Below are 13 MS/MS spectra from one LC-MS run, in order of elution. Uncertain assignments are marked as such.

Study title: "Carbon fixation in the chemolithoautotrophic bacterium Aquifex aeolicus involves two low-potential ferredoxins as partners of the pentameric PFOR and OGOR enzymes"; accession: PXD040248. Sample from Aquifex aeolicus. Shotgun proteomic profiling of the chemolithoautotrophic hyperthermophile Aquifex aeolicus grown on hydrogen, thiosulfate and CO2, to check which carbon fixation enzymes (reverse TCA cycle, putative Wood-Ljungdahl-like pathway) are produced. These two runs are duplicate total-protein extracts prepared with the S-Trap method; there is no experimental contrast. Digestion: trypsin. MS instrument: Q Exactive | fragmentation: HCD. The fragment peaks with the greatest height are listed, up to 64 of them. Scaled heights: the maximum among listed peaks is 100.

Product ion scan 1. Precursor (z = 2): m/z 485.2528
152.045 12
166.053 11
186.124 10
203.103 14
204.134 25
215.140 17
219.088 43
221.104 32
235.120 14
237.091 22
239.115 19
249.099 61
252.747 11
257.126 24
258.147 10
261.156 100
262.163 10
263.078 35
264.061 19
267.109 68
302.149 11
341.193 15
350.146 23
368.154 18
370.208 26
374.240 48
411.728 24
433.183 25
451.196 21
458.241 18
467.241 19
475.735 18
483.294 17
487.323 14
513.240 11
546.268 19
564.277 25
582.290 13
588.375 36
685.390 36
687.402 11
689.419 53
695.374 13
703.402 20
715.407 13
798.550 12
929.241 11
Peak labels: no assignments
Sequence: not identified

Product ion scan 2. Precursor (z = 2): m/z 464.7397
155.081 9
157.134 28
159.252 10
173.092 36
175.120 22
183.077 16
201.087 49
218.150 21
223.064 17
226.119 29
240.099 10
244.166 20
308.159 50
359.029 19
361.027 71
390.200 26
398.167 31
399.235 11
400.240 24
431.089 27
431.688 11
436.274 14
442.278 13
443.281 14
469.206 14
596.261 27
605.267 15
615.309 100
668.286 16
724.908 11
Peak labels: no assignments
Sequence: unknown

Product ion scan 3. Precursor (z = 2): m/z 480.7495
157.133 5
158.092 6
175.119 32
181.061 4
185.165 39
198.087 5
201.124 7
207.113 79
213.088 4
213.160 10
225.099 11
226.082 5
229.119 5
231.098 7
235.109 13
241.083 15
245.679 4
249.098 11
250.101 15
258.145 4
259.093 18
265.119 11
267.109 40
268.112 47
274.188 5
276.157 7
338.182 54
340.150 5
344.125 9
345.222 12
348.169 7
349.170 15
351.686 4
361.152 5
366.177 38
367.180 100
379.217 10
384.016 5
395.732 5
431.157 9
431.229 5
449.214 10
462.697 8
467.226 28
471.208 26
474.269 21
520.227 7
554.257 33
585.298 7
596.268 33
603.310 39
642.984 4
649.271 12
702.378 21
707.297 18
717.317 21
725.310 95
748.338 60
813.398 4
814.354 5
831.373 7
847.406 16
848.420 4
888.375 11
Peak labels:
mz,ion
185.165,a2
213.160,b2
258.145,y2-H2O
276.157,y2
520.227,y4
649.271,y5
748.338,y6
847.406,y7
Sequence: IVVEDEEK [very likely]
Theoretical neutral mass: 959.4811 Da
Likely also present: AYEEEYR (2+), giving y1 175.119, b2 235.109, y2 338.182, y3 467.226, y4 596.268, y5 725.310, y6 888.375

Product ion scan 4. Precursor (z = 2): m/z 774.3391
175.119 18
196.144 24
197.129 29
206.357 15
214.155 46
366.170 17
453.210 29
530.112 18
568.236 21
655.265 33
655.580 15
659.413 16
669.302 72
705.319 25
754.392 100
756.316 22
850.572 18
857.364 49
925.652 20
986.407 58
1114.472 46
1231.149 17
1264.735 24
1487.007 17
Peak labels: no assignments
Sequence: unknown

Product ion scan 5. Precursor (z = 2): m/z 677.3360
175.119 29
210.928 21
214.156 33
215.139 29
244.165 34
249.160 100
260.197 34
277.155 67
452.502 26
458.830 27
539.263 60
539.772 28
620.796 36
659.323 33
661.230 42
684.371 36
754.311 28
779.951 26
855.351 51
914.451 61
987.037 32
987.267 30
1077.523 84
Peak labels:
mz,ion
215.139,TI internal
249.160,a2
260.197,y2
277.155,b2
539.263,y9++
620.796,y10++
684.371,y6
914.451,y8
1077.523,y9
Sequence: LYYTEHGETIK [very likely]
Theoretical neutral mass: 1352.6612 Da

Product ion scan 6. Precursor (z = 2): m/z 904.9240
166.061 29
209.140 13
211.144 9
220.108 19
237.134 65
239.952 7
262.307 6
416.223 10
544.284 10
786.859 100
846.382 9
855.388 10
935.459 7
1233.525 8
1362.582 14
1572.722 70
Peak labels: no assignments
Sequence: unknown

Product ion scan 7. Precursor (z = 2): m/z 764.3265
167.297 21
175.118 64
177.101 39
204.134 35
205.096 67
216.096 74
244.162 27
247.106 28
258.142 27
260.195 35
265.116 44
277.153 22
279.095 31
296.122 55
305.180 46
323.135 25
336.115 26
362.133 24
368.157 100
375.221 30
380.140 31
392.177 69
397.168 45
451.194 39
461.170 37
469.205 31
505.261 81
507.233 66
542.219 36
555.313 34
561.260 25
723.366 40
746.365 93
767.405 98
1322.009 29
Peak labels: no assignments
Sequence: no confident match

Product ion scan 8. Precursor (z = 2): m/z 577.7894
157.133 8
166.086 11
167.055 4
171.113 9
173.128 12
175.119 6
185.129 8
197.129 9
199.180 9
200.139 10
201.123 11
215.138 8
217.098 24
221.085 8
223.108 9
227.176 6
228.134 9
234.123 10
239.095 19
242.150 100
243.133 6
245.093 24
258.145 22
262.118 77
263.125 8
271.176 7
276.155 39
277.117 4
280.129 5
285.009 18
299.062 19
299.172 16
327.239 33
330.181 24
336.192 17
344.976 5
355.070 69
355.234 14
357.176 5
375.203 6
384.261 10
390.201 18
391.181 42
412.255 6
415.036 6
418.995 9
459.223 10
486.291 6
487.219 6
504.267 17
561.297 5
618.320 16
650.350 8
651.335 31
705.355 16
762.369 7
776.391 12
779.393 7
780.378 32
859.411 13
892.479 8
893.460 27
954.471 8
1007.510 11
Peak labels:
mz,ion
175.119,y1
276.155,y5++
277.117,b2
1007.510,y9
Sequence: FEGRNGGYVR [long shot]

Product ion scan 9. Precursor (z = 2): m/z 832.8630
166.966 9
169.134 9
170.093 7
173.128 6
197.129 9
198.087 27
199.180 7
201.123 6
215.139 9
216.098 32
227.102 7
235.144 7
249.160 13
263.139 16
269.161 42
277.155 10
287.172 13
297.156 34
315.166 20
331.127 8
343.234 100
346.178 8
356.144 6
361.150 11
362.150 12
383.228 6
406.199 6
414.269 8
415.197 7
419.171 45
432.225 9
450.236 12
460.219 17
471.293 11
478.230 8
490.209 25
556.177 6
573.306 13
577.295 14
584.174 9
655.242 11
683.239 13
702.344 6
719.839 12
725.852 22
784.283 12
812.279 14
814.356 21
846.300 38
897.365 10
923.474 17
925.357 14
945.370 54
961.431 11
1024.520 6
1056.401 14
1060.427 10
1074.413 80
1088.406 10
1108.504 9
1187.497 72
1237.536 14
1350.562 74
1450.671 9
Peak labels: no assignments
Sequence: no confident match

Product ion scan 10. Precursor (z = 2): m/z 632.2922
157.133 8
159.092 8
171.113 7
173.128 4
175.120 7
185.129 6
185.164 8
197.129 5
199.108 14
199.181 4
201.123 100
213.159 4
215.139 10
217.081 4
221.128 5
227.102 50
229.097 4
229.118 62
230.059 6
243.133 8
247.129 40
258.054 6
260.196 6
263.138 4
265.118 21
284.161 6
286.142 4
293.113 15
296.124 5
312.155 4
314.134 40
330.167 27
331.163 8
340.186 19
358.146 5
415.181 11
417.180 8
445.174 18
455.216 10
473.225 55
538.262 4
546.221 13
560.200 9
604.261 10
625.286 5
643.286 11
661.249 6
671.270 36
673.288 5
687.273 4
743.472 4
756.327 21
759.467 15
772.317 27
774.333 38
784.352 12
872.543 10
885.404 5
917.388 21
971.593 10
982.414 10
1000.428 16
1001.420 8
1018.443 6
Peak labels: no assignments
Sequence: unidentified

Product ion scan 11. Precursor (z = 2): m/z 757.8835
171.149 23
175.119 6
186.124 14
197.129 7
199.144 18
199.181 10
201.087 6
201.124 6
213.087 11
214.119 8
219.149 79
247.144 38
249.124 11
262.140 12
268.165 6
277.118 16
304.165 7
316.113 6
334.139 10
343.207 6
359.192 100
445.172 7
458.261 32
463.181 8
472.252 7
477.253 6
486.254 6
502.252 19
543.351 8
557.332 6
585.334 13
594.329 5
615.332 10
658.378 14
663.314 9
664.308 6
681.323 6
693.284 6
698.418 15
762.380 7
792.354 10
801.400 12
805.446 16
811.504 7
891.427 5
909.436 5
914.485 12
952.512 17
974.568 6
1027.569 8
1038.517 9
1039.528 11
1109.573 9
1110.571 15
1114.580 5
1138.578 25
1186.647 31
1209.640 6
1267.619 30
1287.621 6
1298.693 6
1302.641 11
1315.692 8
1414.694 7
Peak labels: no assignments
Sequence: unknown

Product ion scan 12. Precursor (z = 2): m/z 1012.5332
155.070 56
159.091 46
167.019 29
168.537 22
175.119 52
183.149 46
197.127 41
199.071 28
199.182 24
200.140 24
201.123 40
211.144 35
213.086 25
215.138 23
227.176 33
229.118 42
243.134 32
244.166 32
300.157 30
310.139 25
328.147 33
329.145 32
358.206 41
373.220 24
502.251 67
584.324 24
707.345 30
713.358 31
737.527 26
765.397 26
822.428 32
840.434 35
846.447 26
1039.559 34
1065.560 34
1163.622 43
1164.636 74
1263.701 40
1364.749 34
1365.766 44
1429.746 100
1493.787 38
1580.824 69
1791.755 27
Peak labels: no assignments
Sequence: no peptide assigned

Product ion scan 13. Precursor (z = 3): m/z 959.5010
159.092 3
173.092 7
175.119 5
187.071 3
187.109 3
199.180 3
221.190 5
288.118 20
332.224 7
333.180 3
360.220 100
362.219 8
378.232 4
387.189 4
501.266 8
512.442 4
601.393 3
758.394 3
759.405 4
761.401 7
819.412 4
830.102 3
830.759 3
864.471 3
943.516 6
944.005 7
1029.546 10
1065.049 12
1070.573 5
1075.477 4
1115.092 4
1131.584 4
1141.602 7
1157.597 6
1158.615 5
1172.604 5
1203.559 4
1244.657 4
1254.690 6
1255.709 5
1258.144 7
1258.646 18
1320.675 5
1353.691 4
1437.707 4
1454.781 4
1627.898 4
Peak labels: no assignments
Sequence: not identified